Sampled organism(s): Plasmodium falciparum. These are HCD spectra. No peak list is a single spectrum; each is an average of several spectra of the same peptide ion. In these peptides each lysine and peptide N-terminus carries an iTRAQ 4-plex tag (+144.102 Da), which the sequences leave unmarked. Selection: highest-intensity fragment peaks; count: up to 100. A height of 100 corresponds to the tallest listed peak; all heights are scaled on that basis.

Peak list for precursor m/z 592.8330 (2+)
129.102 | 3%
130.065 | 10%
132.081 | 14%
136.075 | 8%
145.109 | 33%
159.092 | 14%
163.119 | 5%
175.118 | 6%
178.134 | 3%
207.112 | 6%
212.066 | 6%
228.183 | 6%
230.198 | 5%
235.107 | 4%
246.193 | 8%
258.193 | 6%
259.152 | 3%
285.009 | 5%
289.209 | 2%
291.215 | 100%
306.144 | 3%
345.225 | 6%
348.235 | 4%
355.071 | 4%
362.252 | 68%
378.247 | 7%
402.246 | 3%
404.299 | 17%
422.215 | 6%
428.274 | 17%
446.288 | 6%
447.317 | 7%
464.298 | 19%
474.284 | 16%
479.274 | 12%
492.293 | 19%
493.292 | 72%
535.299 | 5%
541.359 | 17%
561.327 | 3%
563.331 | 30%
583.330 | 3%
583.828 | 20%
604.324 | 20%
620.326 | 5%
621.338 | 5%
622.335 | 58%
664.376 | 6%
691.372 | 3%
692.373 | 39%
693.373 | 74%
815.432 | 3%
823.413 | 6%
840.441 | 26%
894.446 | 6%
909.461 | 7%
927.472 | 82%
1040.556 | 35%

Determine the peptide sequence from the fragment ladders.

The neutral mass calculated from the precursor m/z 592.8330 and charge 2+ is 1183.651 Da.

Stepping through the y ions from the C-terminus, beginning from water plus a proton (19.018):
y1 291.215: +272.197 = K(+144.10)
y2 362.252: +71.037 = A
y3 493.292: +131.040 = M
y4 622.335: +129.043 = E
y5 693.373: +71.038 = A
y6 840.441: +147.068 = F
y7 927.472: +87.031 = S
Last y ion to whole peptide (MH+): 257.19 = L/I with the terminal +144.10

b ions in order from the N-terminus, measured from a proton (1.007):
b1 258.193: +257.186 = L/I with the terminal +144.10
b2 345.225: +87.032 = S
b3 492.293: +147.068 = F
b4 563.331: +71.038 = A
b5 692.373: +129.042 = E
b6 823.413: +131.040 = M
b7 894.446: +71.033 = A
The gap from the last b ion to the whole peptide (MH+, less water) is 272.20, which corresponds to K(+144.10)

The spectrum is assigned to ISFAEMAK, calculated mass 1183.651 Da. The masses do not tell L from I, so that choice is not read from the ladders.

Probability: 99%
Assignments: 291.215 is y1+; 362.252 is y2+; 493.292 is y3+; 622.335 is y4+; 693.373 is y5+; 840.441 is y6+; 927.472 is y7+; 258.193 is b1+; 345.225 is b2+; 492.293 is b3+; 563.331 is b4+; 692.373 is b5+; 823.413 is b6+; 894.446 is b7+; 604.324 is y4-H2O+; 909.461 is y7-H2O+; 474.284 is b3-H2O+; 230.198 is a1+; 464.298 is a3+; 664.376 is a5+; 583.828 is precursor-H2O++; 207.112 is SF-CO internal; 235.107 is SF internal; 306.144 is SFA internal; 145.109 is whole tag